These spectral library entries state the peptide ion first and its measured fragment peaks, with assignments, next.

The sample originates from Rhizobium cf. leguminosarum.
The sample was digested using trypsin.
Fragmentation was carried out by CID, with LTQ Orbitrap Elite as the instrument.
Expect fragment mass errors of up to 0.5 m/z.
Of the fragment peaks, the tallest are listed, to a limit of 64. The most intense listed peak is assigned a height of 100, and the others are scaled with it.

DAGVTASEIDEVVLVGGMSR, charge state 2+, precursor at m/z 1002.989
449.9 = 9
507.1 = 76 y5
508.1 = 25 y5 isotope
606.2 = 19 y6
607.1 = 9 y6 isotope
661.2 = 16
662.1 = 12
662.3 = 10
719.3 = 39 y7
731.2 = 9 b8
732.2 = 13
750.4 = 9
818.4 = 21 y8
819.4 = 16
844.3 = 13 b9
845.3 = 25
845.7 = 10
846.2 = 16
862.4 = 30
863.4 = 21
881.9 = 9
890.3 = 66
890.8 = 39
925.9 = 14
985.3 = 13
986.3 = 10
1142.4 = 76
1143.5 = 100
1144.5 = 39
1145.5 = 10
1161.5 = 16 y11
1162.5 = 25
1187.5 = 23 b12
1188.3 = 15 b12 isotope
1255.5 = 12
1256.6 = 29 y12-18
1257.4 = 13 y12-18 isotope
1274.6 = 18 y12
1275.5 = 10 y12 isotope
1286.4 = 12 b13
1287.5 = 21
1313.7 = 9
1316.5 = 11
1326.6 = 22
1327.5 = 22
1328.6 = 12
1381.6 = 10 b14-18
1399.6 = 22 b14
1400.4 = 20 b14 isotope
1400.6 = 13
1480.6 = 18 b15-18
1481.6 = 11 b15-18 isotope
1490.6 = 16 y14
1491.6 = 13 y14 isotope
1498.6 = 72 b15
1499.6 = 71 b15 isotope
1500.5 = 13
1554.5 = 16
1554.7 = 12
1555.8 = 25 b16
1556.7 = 20 b16 isotope
1562.8 = 9
1662.6 = 9 y16
1663.7 = 13
Confidence: high